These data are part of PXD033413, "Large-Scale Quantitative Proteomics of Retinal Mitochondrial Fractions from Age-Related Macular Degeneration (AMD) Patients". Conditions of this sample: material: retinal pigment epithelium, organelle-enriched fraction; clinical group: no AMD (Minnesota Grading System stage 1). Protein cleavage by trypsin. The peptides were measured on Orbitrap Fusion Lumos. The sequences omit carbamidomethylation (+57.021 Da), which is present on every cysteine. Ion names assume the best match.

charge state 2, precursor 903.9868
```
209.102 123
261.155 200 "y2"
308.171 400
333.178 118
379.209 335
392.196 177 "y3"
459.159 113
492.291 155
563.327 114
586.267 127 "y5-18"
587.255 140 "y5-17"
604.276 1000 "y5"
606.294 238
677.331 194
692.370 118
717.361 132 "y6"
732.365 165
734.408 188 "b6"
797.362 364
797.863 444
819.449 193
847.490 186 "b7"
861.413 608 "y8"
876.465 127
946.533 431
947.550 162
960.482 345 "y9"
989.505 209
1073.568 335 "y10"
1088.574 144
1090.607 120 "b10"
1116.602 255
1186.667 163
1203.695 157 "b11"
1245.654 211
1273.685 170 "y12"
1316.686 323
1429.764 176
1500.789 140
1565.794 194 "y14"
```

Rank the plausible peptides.
#1 KLYESLLVGSLPDMNK (high, 99%)
Likely co-fragmented peptide: VAHALAEGLGVIACIGEK, 2+, precursor 904.49. Ions: b3 = 308.171; y3 = 333.178; b4 = 379.209; b5 = 492.291; b6 = 563.327; y5 = 606.294; y6 = 677.331; b7 = 692.370; y11 = 1116.602; y12 = 1245.654; y13 = 1316.686; y14 = 1429.764